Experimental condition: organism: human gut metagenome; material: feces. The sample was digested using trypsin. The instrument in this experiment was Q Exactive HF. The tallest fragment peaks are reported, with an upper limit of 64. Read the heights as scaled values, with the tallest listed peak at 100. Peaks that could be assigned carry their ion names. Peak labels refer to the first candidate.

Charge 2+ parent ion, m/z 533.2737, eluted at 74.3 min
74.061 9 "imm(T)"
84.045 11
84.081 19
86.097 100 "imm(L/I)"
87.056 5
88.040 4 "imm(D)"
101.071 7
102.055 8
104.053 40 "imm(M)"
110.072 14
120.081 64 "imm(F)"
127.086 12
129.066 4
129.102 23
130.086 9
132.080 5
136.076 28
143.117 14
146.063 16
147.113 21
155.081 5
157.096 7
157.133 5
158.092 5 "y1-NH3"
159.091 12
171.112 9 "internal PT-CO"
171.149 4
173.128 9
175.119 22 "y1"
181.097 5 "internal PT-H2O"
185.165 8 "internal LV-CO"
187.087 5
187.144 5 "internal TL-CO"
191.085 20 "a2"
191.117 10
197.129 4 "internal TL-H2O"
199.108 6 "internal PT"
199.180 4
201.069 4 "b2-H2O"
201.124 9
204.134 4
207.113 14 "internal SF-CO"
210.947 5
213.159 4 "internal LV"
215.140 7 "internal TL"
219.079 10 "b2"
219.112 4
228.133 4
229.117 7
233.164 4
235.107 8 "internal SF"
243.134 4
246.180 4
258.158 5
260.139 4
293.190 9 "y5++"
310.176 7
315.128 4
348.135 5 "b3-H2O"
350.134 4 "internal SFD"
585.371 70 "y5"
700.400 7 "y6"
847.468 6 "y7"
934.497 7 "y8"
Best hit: MSFDPTLVR
Est. probability: 80%
Not ruled out: other - 20%